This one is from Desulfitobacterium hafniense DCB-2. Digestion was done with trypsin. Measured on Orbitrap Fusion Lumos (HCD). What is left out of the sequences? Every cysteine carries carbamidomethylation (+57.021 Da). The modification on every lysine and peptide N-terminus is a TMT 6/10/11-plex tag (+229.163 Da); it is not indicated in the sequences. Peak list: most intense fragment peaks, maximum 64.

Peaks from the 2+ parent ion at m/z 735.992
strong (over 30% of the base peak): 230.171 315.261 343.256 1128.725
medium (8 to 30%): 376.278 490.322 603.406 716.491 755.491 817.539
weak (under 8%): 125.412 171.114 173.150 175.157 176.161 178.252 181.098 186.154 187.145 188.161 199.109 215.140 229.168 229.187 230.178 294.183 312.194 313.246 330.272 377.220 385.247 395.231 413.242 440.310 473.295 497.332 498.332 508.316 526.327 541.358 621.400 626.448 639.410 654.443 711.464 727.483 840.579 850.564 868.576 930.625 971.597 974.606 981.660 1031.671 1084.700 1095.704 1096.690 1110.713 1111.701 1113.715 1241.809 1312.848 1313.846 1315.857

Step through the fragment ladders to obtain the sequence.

Converting the precursor at m/z 735.992 (2+) to neutral mass gives 1469.969 Da.

y ladder (C-terminus first), start = water + proton (19.018):
y1 376.278: +357.260 = K(+229.16)
y2 490.322: +114.044 = N
y3 603.406: +113.084 = L/I
y4 716.491: +113.085 = L/I
y5 817.539: +101.048 = T
y6 930.625: +113.086 = L/I
y7 1031.671: +101.046 = T
y8 1128.725: +97.054 = P
Remaining mass between the last y ion and MH+: 342.25 = L/I with the terminal +229.16

b ladder, starting at 1.007 for a proton, read from the N-terminus:
b1 343.256: +342.249 = L/I with the terminal +229.16
b2 440.310: +97.054 = P
b3 541.358: +101.048 = T
b4 654.443: +113.085 = L/I
b5 755.491: +101.048 = T
b6 868.576: +113.085 = L/I
b7 981.660: +113.084 = L/I
b8 1095.704: +114.044 = N
Gap between the last b ion and the whole peptide (MH+, less water): 357.26 = K(+229.16)

matched_peptide = LPTITLLNK; calculated_mass = 1469.959 Da. The mass differences alone cannot distinguish L from I.

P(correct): 99%
Fragment assignments:
* 376.278 = y1+
* 490.322 = y2+
* 603.406 = y3+
* 716.491 = y4+
* 817.539 = y5+
* 930.625 = y6+
* 1031.671 = y7+
* 1128.725 = y8+
* 343.256 = b1+
* 440.310 = b2+
* 541.358 = b3+
* 654.443 = b4+
* 755.491 = b5+
* 868.576 = b6+
* 981.660 = b7+
* 1095.704 = b8+
* 473.295 = y2-NH3+
* 1110.713 = y8-H2O+
* 1111.701 = y8-NH3+
* 850.564 = b6-H2O+
* 315.261 = a1+
* 626.448 = a4+
* 840.579 = a6+
* 727.483 = precursor-NH3++
* 171.114 = int. PT-CO
* 181.098 = int. PT-H2O
* 187.145 = int. TI-CO
* 199.109 = int. PT
* 215.140 = int. TI
* 294.183 = int. PTI-H2O
* 312.194 = int. PTI
* 413.242 = int. PTIT
* 526.327 = int. PTITL
* 639.410 = int. PTITLL
* 230.171 = cleaved tag